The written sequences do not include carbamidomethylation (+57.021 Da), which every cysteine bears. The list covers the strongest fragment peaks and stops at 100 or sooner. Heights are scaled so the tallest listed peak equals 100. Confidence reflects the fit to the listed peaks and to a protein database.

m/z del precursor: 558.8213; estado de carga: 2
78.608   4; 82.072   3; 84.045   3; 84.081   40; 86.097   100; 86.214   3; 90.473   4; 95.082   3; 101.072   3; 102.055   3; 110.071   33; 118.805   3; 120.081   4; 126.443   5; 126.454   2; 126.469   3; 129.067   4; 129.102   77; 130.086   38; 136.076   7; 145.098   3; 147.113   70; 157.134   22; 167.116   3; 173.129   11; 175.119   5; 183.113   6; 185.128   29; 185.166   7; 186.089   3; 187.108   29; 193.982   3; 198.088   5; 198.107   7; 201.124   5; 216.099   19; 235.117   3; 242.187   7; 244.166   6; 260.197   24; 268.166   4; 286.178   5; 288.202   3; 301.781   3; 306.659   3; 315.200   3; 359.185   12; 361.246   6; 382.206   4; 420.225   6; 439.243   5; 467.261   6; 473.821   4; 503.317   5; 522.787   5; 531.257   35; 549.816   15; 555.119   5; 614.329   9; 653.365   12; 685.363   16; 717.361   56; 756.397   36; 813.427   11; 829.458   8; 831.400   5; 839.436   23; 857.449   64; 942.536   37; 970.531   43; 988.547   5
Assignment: SLRQEAATLK, 0.99
Molecular formula: C47H85N15O16
Calculated mass: 1115.6299 Da
Matched intensity: 63%
Bond coverage: 6 of 9
Neutral mass: 1115.628 Da
Order taken from the database: S1-L2, R3-E5
What each peak is: 86.097: Imm-L/I; 129.102: y1-18; 147.113: y1; 857.449: b8; 970.531: b9; 84.081: Imm-K-17; 130.086: y1-17; 942.536: a9; 756.397: b7; 260.197: y2; 839.436: b8-18; 685.363: b6; 549.816: precursor-18^2; 173.129: a2; 614.329: b5; 829.458: a8; 242.187: y2-18; 183.113: b2-18; 420.225: b8-18^2; 361.246: y3; 286.178: int(ATL); 201.124: b2; 503.317: y5; 268.166: int(ATL-18); 84.045: Imm-E-18; 101.072: Imm-Q; 102.055: Imm-E

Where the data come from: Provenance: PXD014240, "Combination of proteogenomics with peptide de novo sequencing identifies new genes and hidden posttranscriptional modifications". Source organism: Sordaria macrospora. Experimental condition: strain: R19027 (wild type); genotype: wild type; genome: PRJNA391581; material: mycelium; time: 7 days; medium: BMM liquid medium; method: trypsin digestion, pH 8. Protease for the digest: trypsin.